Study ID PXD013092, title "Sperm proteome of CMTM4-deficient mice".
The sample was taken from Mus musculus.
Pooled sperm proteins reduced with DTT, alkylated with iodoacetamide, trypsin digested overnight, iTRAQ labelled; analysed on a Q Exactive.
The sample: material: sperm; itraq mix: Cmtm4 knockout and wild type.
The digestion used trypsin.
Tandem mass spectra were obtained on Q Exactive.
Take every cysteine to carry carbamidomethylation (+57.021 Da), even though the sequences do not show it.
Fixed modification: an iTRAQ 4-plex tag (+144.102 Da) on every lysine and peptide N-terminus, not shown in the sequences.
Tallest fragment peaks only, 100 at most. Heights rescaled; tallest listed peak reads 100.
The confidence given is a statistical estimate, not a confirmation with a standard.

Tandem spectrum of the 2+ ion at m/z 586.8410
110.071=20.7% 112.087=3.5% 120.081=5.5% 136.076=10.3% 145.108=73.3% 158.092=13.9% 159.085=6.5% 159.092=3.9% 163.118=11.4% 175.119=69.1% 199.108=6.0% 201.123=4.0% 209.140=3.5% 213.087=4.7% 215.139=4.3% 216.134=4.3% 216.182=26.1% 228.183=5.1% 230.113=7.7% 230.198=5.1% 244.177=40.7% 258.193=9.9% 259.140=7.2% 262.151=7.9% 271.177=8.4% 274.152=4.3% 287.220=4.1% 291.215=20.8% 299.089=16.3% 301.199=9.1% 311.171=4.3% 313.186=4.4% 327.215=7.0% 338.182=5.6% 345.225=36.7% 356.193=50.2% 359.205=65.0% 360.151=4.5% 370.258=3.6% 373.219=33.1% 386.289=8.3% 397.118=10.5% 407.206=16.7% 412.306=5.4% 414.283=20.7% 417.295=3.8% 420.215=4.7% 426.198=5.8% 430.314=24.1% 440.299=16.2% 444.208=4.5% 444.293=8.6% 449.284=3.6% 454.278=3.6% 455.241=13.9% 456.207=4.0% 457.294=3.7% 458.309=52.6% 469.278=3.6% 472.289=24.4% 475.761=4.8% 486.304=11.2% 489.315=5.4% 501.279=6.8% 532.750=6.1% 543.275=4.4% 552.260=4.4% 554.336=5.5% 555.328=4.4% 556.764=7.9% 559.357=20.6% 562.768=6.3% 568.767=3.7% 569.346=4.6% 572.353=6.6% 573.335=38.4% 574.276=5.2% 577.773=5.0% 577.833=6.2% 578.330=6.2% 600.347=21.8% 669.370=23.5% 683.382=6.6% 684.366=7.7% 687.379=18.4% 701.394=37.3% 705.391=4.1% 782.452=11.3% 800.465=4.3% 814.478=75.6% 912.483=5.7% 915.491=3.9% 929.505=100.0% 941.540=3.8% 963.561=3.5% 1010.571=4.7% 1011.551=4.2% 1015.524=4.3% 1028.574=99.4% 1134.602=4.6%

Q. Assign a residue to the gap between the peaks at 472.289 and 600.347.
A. Delta = 128.058; match: glutamine (Q) (residue mass 128.059).

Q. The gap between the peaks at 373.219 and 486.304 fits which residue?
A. The distance between the peaks is 113.085, which fits the residue mass of leucine or isoleucine (L/I), 113.084.

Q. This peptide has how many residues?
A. Length: 9 residues.

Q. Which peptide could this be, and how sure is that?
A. VDLQSLPTR
ID confidence: 99%
Other contenders: none found

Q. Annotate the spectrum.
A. 929.51 = y8, 814.48 = y7, 145.11 = tag ion, 175.12 = y1, 359.21 = b2, 356.19 = y3-NH3, 244.18 = b1, 573.34 = y5, 701.39 = y6, 373.22 = y3, 216.18 = a1, 472.29 = b3, 669.37 = b5-H2O, 600.35 = b4, 687.38 = b5, 158.09 = y1-NH3, 782.45 = b6-H2O, 486.30 = y4, 444.29 = a3, 684.37 = y6-NH3, 259.14 = y2-NH3, 572.35 = a4, 683.38 = y6-H2O, 578.33 = precursor-NH3^2, 577.83 = precursor-H2O^2, 199.11 = internal PT, 912.48 = y8-NH3, 444.21 = internal DLQS, 555.33 = y5-H2O, 800.47 = b6, 201.12 = internal SL, 469.28 = y4-NH3, 454.28 = b3-H2O, 112.09 = imm. R-NH3

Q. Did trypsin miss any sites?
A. Missed sites: 0.

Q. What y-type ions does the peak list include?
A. y1, y3, y4, y5, y6, y7 and y8.